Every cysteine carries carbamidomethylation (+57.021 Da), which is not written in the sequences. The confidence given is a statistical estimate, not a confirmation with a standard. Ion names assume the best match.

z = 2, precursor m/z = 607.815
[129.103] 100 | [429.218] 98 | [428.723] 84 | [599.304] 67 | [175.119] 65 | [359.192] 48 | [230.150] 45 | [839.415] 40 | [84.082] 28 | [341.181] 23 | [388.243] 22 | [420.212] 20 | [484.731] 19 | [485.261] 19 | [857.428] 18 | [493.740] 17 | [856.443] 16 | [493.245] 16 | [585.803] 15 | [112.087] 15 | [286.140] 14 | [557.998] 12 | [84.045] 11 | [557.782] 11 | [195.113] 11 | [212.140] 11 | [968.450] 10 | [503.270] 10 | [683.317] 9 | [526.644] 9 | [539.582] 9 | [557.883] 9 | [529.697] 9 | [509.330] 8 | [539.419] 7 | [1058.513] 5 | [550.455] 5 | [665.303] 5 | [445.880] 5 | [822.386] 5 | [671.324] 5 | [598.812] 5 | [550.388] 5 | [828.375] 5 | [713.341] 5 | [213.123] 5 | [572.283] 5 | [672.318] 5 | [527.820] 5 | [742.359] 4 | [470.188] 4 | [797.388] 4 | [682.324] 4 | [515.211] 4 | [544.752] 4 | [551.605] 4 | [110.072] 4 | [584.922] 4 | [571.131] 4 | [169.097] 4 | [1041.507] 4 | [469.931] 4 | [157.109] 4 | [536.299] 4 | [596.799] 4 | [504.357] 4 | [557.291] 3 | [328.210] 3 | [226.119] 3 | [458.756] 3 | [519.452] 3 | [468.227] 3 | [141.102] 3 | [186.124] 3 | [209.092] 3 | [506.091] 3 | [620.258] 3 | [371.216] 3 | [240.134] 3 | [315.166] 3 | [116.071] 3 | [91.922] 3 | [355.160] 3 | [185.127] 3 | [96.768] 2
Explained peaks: 428.723 y8++; 599.304 precursor-NH3++; 175.119 y1; 359.192 b3; 230.150 b2; 839.415 y8-NH3; 84.082 immonium K-NH3; 341.181 b3-H2O; 388.243 y3; 420.212 y8-NH3++; 484.731 y9-NH3++; 485.261 y4-NH3; 856.443 y8; 493.245 y9++; 112.087 immonium R-NH3; 84.045 immonium E-H2O; 212.140 b2-H2O; 968.450 y9-NH3; 671.324 y6-NH3; 598.812 precursor-H2O++; 713.341 b7; 213.123 b2-NH3; 742.359 y7-NH3; 169.097 int(PA); 157.109 y1-H2O; 557.291 y10++; 226.119 int(PAG); 141.102 int(PA-CO); 371.216 y3-NH3; 355.160 int(EPAG)
Shortlist:
1. TKEPAGENGRR (confidence 0.99)
PTMs: none | Elemental formula: C48H83N19O18 | Bond coverage: 6 of 10 | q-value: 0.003 | Precursor neutral mass: 1213.615 Da | Residues the ladder does not order: P4-E7, G9-R10

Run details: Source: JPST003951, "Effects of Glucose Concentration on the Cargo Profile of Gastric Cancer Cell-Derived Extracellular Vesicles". Sample source (organism): Mus musculus. EVs isolated from conditioned media of GAN-KP cells; proteins analysed by LC-MS/MS on a Q Exactive and searched against SwissProt Mus musculus. The sample: strain: GAN-KP gastric cancer cells; material: extracellular vesicles from conditioned medium. Proteolysis: trypsin. Acquisition instrument: Q Exactive.